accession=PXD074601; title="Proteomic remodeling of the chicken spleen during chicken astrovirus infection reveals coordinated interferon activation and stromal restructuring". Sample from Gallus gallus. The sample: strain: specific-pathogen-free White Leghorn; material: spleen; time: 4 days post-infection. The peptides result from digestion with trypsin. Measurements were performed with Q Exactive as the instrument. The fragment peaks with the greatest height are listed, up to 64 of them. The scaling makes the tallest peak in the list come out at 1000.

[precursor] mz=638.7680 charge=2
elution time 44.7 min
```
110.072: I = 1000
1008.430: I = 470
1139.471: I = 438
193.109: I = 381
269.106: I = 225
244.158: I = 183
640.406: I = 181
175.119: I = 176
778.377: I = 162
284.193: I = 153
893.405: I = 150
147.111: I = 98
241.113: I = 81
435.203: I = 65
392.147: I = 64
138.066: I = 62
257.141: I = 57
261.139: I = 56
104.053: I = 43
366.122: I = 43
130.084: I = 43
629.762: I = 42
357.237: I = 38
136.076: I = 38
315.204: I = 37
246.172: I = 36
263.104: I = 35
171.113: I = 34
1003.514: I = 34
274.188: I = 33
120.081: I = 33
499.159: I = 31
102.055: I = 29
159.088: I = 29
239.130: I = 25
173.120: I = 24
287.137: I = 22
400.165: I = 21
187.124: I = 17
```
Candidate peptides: {"HMDDTLEMER": 0.99}
Calculated mass: 1275.5224 Da | Mass error: -0.7 ppm | Source protein: superoxide dismutase (CYGB, Q5QRU7) | Protein's organism: Gallus gallus | Order not shown by the fragments: T5-E7, M8-E9
Assigned peaks:
  102.055 imm(E)
  104.053 imm(M)
  110.072 imm(H)
  175.119 y1+
  241.113 a2+
  269.106 b2+
  287.137 y2-NH3+
  366.122 b3-H2O+
  435.203 y3+
  499.159 b4+
  629.762 precursor-H2O++
  778.377 y6+
  893.405 y7+
  1008.430 y8+
  1139.471 y9+